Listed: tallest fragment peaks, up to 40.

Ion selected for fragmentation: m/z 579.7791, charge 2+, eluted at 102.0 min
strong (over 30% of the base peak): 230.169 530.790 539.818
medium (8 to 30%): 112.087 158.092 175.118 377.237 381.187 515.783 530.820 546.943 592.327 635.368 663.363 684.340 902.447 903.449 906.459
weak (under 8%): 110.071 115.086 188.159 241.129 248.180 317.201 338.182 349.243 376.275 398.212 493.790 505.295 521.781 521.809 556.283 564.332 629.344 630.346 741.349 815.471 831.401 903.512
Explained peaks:
112.09: imm(R-NH3)
158.09: y1-NH3
175.12: y1
230.17: cleaved tag
349.24: a1
377.24: b1
398.21: y4-H3PO4
505.30: b2
530.79: p-H3PO4^2
556.28: y6-H3PO4
564.33: a3
592.33: b3
635.37: a4
663.36: b4
684.34: y7-H3PO4
Sequences that fit:
1) (tmt)-FQSAPGS(ph)R: 99%
Chemical formula: C44[13C]4H77N13[15N]O17P
Calculated monoisotopic mass: 1157.5433 Da
Precursor error: +0.3 ppm
Share of listed intensity explained: 55%
Bonds covered: 5 of 7
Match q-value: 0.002
Source protein: Sulfur stress regulator (Sac3, Q9ZSM9)
Protein positions: 171-178
Protein's organism: Chlamydomonas reinhardtii

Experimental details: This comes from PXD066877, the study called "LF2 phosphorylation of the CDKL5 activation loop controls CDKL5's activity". Sample source (organism): Chlamydomonas reinhardtii. Flagella proteins separated by SDS-PAGE, in-gel trypsin digestion, TMT 6-plex labelling, high-pH reversed-phase fractionation (8 fractions) or Fe-NTA phosphopeptide enrichment; nanoLC C18 on Q Exactive Plus or Orbitrap Fusion. Proteins were proteolysed with trypsin. The technique used to fragment the peptides was HCD.